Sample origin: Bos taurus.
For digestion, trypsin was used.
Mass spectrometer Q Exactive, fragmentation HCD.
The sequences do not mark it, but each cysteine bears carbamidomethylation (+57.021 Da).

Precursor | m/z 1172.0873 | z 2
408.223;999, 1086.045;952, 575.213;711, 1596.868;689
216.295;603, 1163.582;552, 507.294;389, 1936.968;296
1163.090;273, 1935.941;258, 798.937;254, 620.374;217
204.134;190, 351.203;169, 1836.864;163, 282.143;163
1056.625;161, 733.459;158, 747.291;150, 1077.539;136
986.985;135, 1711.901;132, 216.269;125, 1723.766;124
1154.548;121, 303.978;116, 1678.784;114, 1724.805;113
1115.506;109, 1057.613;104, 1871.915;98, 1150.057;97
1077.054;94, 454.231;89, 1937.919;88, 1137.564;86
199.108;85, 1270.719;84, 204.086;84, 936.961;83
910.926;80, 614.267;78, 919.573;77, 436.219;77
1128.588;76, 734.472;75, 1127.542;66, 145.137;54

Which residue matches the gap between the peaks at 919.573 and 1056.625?
The residue mass of histidine (H) is 137.059, which matches the gap of 137.052.

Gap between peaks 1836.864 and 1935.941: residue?
The gap amounts to 99.077; the matching residue is valine (V) at residue mass 99.068.

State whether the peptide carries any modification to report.
Nope.

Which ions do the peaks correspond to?
y4	408.223
y20^2+	1086.045
int PTTCD	575.213
y15	1596.868
precursor-17^2+	1163.582
y5	507.294
precursor-18^2+	1163.090
b18	1935.941
y15^2+	798.937
y6	620.374
y2	204.134
y3	351.203
b17	1836.864
y10	1056.625
y7	733.459
b7	747.291
y20-17^2+	1077.539
y18^2+	986.985
y16	1711.901
b16	1723.766
y17	1871.915
y20-18^2+	1077.054
b5-18	454.231
int TP	199.108
y12	1270.719
b6-18	614.267
y9	919.573
y21-18^2+	1127.542

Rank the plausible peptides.
ATPTTCDPTQVDHSVLLVGFGK - 99%

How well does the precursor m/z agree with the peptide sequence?
We calculate m/z 1172.0861, so the error is +1.0 ppm.

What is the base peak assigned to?
The ion observed at m/z 408.223 is y4. It represents the last 4 residues (GFGK), charge 1+.